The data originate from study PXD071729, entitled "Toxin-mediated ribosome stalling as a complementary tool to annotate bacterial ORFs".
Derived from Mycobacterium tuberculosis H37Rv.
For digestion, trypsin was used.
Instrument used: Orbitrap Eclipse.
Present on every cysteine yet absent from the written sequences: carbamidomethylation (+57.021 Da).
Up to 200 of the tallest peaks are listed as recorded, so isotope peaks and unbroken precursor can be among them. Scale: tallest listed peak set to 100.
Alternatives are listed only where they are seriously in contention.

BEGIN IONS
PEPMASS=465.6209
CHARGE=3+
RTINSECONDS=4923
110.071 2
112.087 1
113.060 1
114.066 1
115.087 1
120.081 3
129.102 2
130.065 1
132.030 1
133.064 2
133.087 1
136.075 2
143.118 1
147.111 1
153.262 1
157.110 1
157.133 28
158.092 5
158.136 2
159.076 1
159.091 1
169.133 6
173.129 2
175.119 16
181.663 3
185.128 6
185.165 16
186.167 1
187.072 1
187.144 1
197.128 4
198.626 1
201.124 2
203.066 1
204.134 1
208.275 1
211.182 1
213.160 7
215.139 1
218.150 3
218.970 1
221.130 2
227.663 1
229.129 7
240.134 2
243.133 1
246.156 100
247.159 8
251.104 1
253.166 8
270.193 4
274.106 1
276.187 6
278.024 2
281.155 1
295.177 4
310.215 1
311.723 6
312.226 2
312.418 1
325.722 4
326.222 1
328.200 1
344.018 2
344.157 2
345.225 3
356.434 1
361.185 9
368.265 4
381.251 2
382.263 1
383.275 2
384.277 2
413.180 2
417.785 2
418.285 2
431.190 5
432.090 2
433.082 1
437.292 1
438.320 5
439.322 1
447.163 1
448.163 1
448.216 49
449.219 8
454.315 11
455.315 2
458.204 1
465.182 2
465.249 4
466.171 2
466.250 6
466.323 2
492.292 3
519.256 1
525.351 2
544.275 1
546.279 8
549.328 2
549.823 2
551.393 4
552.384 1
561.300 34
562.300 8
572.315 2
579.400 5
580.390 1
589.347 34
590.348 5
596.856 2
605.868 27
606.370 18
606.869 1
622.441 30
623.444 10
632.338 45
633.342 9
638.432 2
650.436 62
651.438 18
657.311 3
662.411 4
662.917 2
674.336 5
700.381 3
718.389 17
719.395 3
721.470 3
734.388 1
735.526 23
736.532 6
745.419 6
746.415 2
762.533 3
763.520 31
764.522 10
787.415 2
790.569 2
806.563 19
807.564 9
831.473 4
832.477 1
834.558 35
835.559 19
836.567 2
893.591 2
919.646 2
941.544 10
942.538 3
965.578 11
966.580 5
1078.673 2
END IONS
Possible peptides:
1) ALLRPVIAISDAR	almost certain, 99%
Calculated monoisotopic mass: 1393.8405 Da
Error: +0.2 ppm
Cleavages seen: 12 of 12
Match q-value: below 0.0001
From protein: Probable oxidoreductase (lpdB, I6Y4U4)
Protein positions: 69-81
Order not shown by the fragments: none
Annotated peaks: 112.09 is R-NH3 immonium, 157.11 is y1-H2O+, 157.13 is a2+, 158.09 is y1-NH3+, 158.14 is a2+ iso1, 159.08 is internal DA-CO, 169.13 is internal PV-CO, 173.13 is internal IS-CO, 175.12 is y1+, 185.13 is b2+, 187.07 is internal DA, 197.13 is internal PV, 201.12 is internal IS, 203.07 is internal SD, 227.66 is b4++, 229.13 is y2-NH3+, 246.16 is y2+, 247.16 is y2+ iso1, 270.19 is internal LR, 274.11 is internal SDA, 276.19 is b5++, 281.16 is y5++, 310.22 is internal PVI, 325.72 is b6++, 326.22 is b6++ iso1, 344.16 is y3-NH3+, 361.19 is y3+, 381.25 is internal PVIA, 382.26 is b7++, 383.28 is internal LLR, 417.79 is b8++, 431.19 is y4-NH3+, 437.29 is b4-NH3+, 448.22 is y4+, 449.22 is y4+ iso1, 454.32 is b4+, 455.32 is b4+ iso1, 544.28 is y5-NH3+, 549.33 is y10++, 561.30 is y5+, 562.30 is y5+ iso1, 605.87 is y11++, 606.37 is y11++ iso1, 606.87 is y11++ iso2, 622.44 is a6+, 623.44 is a6+ iso1, 632.34 is y6+, 633.34 is y6+ iso1, 650.44 is b6+, 651.44 is b6+ iso1, 662.41 is y12++, 662.92 is y12++ iso1, 735.53 is a7+, 736.53 is a7+ iso1, 745.42 is y7+, 746.42 is y7+ iso1, 763.52 is b7+, 764.52 is b7+ iso1, 806.56 is a8+, 807.56 is a8+ iso1, 834.56 is b8+, 835.56 is b8+ iso1, 836.57 is b8+ iso2, 941.54 is y9+
Probable second peptide in the scan: VLEPFGIR, charge 2, m/z 465.77; its peaks: 213.16 is b2+, 345.23 is y3+, 492.29 is y4+, 589.35 is y5+, 718.39 is y6+, 831.47 is y7+